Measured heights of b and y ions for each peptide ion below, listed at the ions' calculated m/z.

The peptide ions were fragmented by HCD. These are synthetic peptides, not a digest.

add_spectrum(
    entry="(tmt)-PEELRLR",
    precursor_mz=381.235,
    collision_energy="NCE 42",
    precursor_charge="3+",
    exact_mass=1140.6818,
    mass=[175.119,222.656,279.198,288.203,327.223,343.719,408.240,427.750,444.304,456.266,557.388,585.308,815.473],
    RelativeIntensity=[100,4,38,37,2,6,4,2,12,42,1,16,2],
    label=["y1","y3++","y4++","y2","b1","y5++","y6++","b5++","y3","b2","y4","b3","y6"]
)

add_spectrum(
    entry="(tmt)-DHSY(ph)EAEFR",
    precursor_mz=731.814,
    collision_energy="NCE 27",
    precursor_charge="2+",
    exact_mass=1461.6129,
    mass=[175.119,322.187,345.197,451.230,482.256,506.702,522.267,569.288,571.224,644.758,651.310,941.360,981.371,1012.397,1118.430,1141.440,1288.508],
    RelativeIntensity=[31,100,87,6,13,7,23,5,11,5,6,19,10,7,58,73,14],
    label=["y1","y2","b1","y3","b2","b6++","y4","b3","b7++","b8++","y5","b5","y7","b6","y8","b7","b8"]
)

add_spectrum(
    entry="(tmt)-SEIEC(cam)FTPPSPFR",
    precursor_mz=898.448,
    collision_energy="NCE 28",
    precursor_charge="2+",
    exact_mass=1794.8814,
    mass=[175.119,317.202,419.240,446.245,506.272,559.329,603.325,688.371,700.378,801.425,848.402,948.494,995.471,1096.518,1108.524,1237.567,1350.651,1377.656,1479.694],
    RelativeIntensity=[19,21,19,54,4,30,7,39,100,23,21,16,27,74,29,16,18,7,7],
    label=["y1","b1","y3","b2","y4","b3","y5","b4","y6","y7","b5","y8","b6","b7","y9","y10","y11","b10","y12"]
)

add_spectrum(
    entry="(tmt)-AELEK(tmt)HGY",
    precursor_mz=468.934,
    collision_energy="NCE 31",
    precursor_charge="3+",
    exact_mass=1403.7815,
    mass=[182.081,239.103,301.207,367.213,376.162,430.250,488.277,515.321,543.334,583.850,612.361,672.377,733.419],
    RelativeIntensity=[4,5,1,4,9,9,2,100,9,13,1,11,2],
    label=["y1","y2","b1","y4++","y3","b2","y6++","b5++","b3","b6++","b7++","b4","y4"]
)

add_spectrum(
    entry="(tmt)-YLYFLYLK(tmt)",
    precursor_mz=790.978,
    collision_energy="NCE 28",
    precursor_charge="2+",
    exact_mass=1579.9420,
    mass=[376.276,393.234,489.360,506.318,652.423,669.381,765.507,816.449,912.576,929.533,1075.639,1092.597,1188.723,1205.681],
    RelativeIntensity=[91,100,61,93,72,83,56,57,50,49,40,27,28,19],
    label=["y1","b1","y2","b2","y3","b3","y4","b4","y5","b5","y6","b6","y7","b7"]
)

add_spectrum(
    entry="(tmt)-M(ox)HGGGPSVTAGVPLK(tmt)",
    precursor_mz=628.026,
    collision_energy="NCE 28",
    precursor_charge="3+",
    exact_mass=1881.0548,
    mass=[293.710,314.657,343.168,376.276,391.694,435.210,484.745,489.360,514.265,535.269,570.787,571.286,586.413,599.298,685.329,685.481,742.502,813.540,869.414,914.587,968.482,1197.588,1296.657],
    RelativeIntensity=[17,2,9,34,3,19,9,13,4,11,8,6,100,29,8,4,11,6,3,5,3,3,2],
    label=["y3++","b4++","b5++","y1","b6++","b7++","b8++","y2","b2","b9++","b10++","b3","y3","b11++","b5","y4","y5","y6","b7","y7","b8","b11","b12"]
)

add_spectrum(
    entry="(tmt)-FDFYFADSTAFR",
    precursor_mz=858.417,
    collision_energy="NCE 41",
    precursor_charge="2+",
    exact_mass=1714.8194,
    mass=[175.119,322.187,377.239,393.224,492.266,494.272,581.304,639.334,696.331,767.368,802.397,914.437,949.466,1020.503,1077.500,1135.530,1224.568,1339.595],
    RelativeIntensity=[71,9,23,12,100,8,96,47,4,7,55,7,16,7,4,11,14,3],
    label=["y1","y2","b1","y3","b2","y4","y5","b3","y6","y7","b4","y8","b5","b6","y9","b7","y10","y11"]
)

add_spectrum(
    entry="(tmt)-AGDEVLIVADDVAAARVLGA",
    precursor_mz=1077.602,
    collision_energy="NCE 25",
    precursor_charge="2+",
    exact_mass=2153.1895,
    mass=[301.207,473.256,515.330,602.298,657.404,701.367,728.441,814.451,827.510,898.491,898.991,927.535,942.537,948.025,1004.567,1026.603,1033.078,1057.564,1097.640,1128.601,1212.667,1227.669,1327.694,1340.753,1426.763,1453.837,1497.800,1552.906,1681.948,1853.997],
    RelativeIntensity=[14,96,6,25,13,39,13,56,100,19,21,73,89,36,70,58,31,20,20,53,65,53,51,23,10,24,8,11,43,7],
    label=["b1","b3","y5","b4","y7","b5","y8","b6","y9","b16++","y18++","b7","y10","b17++","b18++","b8","b19++","y11","b9","y12","b10","y13","b11","y14","b12","y15","b13","y16","y17","y19"]
)

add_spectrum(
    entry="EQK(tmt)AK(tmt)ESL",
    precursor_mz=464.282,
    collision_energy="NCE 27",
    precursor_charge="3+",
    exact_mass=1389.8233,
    mass=[132.102,219.134,258.108,308.187,348.177,522.334,567.368,586.856,630.372,631.398,705.434,776.472],
    RelativeIntensity=[39,55,15,7,8,80,100,67,17,9,29,31],
    label=["y1","y2","b2","b3++","y3","b5++","y6++","b6++","b7++","y7++","y4","y5"]
)

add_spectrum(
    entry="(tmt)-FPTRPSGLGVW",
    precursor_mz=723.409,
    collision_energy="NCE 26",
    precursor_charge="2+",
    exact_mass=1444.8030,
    mass=[205.097,304.166,377.239,458.266,486.777,535.293,543.319,571.830,621.364,715.377,731.440,972.546,1069.579,1142.652],
    RelativeIntensity=[16,4,70,3,3,2,6,11,92,15,10,2,100,4],
    label=["y1","y2","b1","b6++","b7++","y10++","b8++","b9++","b10++","y7","b4","b7","y10","b9"]
)